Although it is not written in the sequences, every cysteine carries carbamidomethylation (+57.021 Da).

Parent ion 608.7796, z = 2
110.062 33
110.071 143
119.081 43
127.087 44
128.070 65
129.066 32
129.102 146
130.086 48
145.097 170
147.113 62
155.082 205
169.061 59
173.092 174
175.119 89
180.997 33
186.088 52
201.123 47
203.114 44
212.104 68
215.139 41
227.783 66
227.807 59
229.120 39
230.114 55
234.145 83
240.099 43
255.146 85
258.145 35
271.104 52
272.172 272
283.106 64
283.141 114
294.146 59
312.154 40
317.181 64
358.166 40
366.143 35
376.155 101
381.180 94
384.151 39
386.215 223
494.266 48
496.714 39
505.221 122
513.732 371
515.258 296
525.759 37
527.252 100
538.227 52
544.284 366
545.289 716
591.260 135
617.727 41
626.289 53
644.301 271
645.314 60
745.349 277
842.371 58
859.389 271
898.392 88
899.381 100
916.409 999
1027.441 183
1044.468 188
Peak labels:
| m/z | ion |
|---|---|
| 175.119 | y1 |
| 272.172 | y2 |
| 386.215 | y3 |
| 515.258 | y4 |
| 644.301 | y5 |
| 745.349 | y6 |
| 859.389 | y7 |
| 916.409 | y8 |
| 1044.468 | y9 |
| 173.092 | b2 |
| 255.146 | y2-NH3 |
| 626.289 | y5-H2O |
| 842.371 | y7-NH3 |
| 898.392 | y8-H2O |
| 899.381 | y8-NH3 |
| 1027.441 | y9-NH3 |
| 513.732 | y9-H2O²⁺ |
| 155.082 | b2-H2O |
| 283.141 | b3-H2O |
| 145.097 | a2 |
| 186.088 | int QG |
| 212.104 | int NP |
| 230.114 | int TQ |
Candidates, best first:
- ATQGNTEENPR 99%
PTMs: none; Elemental formula: C47H77N17O21; Mass error: -2.7 ppm; Cleavages seen: 9 of 10; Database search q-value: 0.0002; Stretches of unproven order: A1-T2

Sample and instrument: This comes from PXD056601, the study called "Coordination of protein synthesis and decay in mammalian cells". The biological material was derived from Mus musculus. Cleaved with trypsin. The spectra come from Orbitrap Exploris 480, and fragmentation was by HCD.